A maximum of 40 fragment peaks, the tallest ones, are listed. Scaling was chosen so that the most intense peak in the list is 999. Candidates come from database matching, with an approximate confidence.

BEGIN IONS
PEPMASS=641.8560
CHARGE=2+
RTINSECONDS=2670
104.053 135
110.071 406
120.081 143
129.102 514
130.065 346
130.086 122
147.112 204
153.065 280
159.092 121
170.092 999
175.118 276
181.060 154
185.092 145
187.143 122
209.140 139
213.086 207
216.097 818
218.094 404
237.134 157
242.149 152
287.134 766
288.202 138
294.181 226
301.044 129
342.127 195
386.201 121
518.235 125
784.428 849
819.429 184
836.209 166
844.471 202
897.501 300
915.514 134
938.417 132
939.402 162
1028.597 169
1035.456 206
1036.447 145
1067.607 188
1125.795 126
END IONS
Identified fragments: y1+ +R (175.118), y2+ +L (288.202), y7+ (784.428), y10+ +AVL (1067.607), b2+ +SQ (216.097), b3+ +A (287.134), b4+ +V (386.201)
Call: SQAVLPVNGELR (near certain, 99%)
Calculated mass: 1281.7041 Da; Intensity explained: 30%; Organism: Nitrospira moscoviensis; Order not shown by the fragments: S1-Q2, P6-E10

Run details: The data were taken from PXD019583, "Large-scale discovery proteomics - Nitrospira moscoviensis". Organism(s): Nitrospira moscoviensis. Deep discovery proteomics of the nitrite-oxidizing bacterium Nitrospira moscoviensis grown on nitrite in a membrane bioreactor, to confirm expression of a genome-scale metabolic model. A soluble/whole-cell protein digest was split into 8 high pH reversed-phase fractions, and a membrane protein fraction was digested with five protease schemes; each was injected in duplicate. Experimental condition: run type: fraction series; strain: M-1; genome: NZ_CP011801.1; material: cells; medium: NOB mineral salts medium with nitrite; setting: membrane bioreactor, steady state; extract: soluble protein fraction, high pH reversed-phase fractionated; fraction: high pH fraction 8. Digestion: trypsin. The experiment used Q Exactive as its mass spectrometer.